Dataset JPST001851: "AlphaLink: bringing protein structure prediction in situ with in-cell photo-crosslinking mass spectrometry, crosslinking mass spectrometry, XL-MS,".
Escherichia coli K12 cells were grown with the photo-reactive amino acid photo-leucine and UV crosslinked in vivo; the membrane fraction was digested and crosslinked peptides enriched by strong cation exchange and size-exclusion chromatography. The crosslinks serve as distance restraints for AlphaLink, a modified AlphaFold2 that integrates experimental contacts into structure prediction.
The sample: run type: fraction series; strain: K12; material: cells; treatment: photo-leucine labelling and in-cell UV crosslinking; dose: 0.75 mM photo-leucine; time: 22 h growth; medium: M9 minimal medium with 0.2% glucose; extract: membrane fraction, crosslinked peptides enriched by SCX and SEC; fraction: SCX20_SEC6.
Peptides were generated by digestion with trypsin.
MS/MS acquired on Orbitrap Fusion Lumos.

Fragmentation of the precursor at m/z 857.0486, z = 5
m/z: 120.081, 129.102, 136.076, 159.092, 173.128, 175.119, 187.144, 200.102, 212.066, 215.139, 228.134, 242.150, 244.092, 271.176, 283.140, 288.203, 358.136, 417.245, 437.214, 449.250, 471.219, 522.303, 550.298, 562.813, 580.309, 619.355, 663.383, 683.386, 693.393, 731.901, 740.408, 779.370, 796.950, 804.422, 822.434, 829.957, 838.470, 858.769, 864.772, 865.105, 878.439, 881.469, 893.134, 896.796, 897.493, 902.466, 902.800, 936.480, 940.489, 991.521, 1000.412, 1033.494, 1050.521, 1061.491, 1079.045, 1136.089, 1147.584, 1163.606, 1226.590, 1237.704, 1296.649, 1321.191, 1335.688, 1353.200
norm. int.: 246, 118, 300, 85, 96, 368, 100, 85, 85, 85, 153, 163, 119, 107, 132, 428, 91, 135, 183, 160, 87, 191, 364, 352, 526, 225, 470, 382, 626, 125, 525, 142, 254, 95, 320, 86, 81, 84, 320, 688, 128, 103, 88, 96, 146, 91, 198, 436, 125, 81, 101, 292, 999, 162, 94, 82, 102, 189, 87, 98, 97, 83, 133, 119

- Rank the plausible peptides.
  IADHLLPHLNLQNITTM[+15.9949]AEQHQGIIQATINNELYEIR, 99%

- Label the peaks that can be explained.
  136.076 = immonium Y, 175.119 = y1, 187.144 = int. IT-CO, 200.102 = int. QA, 215.139 = int. IT, 228.134 = int. LN, 242.150 = int. LQ, 244.092 = int. NE, 271.176 = y2-NH3, 288.203 = y2, 358.136 = int. NNE, 417.245 = y3, 437.214 = b4, 449.250 = b8²⁺, 471.219 = int. INNE, 522.303 = a5, 550.298 = b5, 562.813 = b10²⁺, 580.309 = y4, 619.355 = b11²⁺, 663.383 = b6, 683.386 = b12²⁺, 693.393 = y5, 740.408 = b13²⁺, 796.950 = b14²⁺, 804.422 = y6-H2O, 822.434 = y6, 838.470 = b15-H2O²⁺, 864.772 = b23³⁺, 865.105 = b23³⁺+i, 897.493 = b8, 902.466 = b24³⁺, 902.800 = b24³⁺+i, 936.480 = y7, 1033.494 = y8-NH3, 1050.521 = y8, 1163.606 = y9, 1237.704 = b11, 1296.649 = b23²⁺, 1335.688 = y11, 1353.200 = b24²⁺

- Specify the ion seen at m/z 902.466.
  The ion at m/z 902.466 is b24³⁺, corresponding to the first 24 residues (IADHLLPHLNLQNITTMAEQHQGI), charge 3+.